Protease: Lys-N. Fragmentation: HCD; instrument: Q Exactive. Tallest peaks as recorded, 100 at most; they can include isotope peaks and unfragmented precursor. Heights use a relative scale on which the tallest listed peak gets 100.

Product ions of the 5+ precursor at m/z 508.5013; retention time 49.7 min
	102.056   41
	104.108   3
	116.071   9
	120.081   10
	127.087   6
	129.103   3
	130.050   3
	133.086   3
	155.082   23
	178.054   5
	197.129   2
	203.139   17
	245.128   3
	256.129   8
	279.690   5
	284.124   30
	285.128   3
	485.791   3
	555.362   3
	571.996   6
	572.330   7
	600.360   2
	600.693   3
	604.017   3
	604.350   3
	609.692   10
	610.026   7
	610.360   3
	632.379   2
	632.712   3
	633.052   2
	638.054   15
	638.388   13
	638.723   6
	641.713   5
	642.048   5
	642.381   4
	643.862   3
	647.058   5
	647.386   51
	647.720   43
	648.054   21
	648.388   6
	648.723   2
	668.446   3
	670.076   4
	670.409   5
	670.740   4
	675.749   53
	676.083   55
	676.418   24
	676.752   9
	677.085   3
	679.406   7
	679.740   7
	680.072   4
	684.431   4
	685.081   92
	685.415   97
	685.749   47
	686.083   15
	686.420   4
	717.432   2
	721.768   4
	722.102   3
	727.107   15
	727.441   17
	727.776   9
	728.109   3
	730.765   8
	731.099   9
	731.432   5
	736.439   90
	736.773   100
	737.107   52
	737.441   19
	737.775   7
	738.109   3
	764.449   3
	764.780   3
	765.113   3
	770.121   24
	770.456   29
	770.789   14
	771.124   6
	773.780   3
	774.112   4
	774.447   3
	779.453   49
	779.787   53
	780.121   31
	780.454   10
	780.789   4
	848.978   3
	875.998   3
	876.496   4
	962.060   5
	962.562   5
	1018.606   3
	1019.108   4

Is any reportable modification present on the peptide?
No, none to report.

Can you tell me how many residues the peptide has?
It has 23 residues.

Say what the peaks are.
203.14 is y2 +LA, 643.86 is b11 2+, 572.00 is b15 3+, 609.69 is b16 3+ +L, 647.39 is b17 3+ +L, 685.08 is b18 3+ +L, 717.43 is b19 3+ +P, 736.44 is b20 3+ +G, 848.98 is b15-NH3 2+, 962.06 is b17-NH3 2+, 1018.61 is b18-NH3 2+, 127.09 is internal-PG-CO, 155.08 is internal-PG, 284.12 is internal-PGE, 102.06 is immonium E, 285.13 is internal-PGE M+1, 572.33 is b15 3+ M+1, 610.03 is b16 3+ M+1, 610.36 is b16 3+ M+2, 647.72 is b17 3+ M+1, 648.05 is b17 3+ M+2, 648.39 is b17 3+ M+3, 685.42 is b18 3+ M+1, 685.75 is b18 3+ M+2, 686.08 is b18 3+ M+3, 736.77 is b20 3+ M+1, 737.11 is b20 3+ M+2, 737.44 is b20 3+ M+3, 962.56 is b17-NH3 2+ M+1, 1019.11 is b18-NH3 2+ M+1

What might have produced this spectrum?
KRSTISSREIQTAVRLLLPGELA
How sure: 99%

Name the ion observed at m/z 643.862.
The m/z 643.862 peak is b11 2+, meaning the first 11 residues (KRSTISSREIQ), charge 2+.